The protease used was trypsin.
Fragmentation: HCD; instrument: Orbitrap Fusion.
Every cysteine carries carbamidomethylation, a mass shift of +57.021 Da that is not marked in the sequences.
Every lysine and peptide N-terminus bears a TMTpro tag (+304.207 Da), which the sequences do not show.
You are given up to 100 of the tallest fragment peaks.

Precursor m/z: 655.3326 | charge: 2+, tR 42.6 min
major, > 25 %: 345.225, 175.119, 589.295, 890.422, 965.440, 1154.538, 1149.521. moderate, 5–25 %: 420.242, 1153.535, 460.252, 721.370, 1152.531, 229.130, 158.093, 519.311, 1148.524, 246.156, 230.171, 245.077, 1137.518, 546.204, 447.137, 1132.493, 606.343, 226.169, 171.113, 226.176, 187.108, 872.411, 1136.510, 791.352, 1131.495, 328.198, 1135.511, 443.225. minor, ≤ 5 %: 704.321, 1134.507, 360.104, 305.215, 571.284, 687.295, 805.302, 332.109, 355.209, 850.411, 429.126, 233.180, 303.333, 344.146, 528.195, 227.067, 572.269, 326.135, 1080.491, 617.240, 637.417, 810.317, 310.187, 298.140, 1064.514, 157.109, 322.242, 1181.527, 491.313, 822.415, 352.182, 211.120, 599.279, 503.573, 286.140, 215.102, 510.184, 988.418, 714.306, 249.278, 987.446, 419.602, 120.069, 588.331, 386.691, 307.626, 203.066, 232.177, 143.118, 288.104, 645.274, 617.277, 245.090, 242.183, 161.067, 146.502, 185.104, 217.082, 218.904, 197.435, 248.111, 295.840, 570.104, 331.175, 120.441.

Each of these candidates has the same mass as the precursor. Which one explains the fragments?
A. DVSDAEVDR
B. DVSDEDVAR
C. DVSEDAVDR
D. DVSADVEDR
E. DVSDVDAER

Choice B (DVSDEDVAR).

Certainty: 99%
Peaks accounted for: y3 = 345.225; y1 = 175.119; y5 = 589.295; y8 = 890.422; b6 = 965.440; b1 = 420.242; y4 = 460.252; b4 = 721.370; y2-NH3 = 229.130; y1-NH3 = 158.093; b2 = 519.311; y2 = 246.156; internal DE = 245.077; internal SDED = 447.137; b3 = 606.343; internal VA = 171.113; internal VS = 187.108; y8-H2O = 872.411; y7 = 791.352; y3-NH3 = 328.198; y4-NH3 = 443.225; y6 = 704.321; internal DED = 360.104; tag ion = 305.215; y5-H2O = 571.284; y6-NH3 = 687.295; internal SDE = 332.109; b5 = 850.411; internal EDV = 344.146; internal DE-H2O = 227.067; y5-NH3 = 572.269; internal EDV-H2O = 326.135; b7 = 1064.514; y1-H2O = 157.109; a2 = 491.313; a5 = 822.415; internal DVA = 286.140; internal DV = 215.102; b3-H2O = 588.331; internal SD = 203.066; internal VA-CO = 143.118; internal DE-CO = 217.082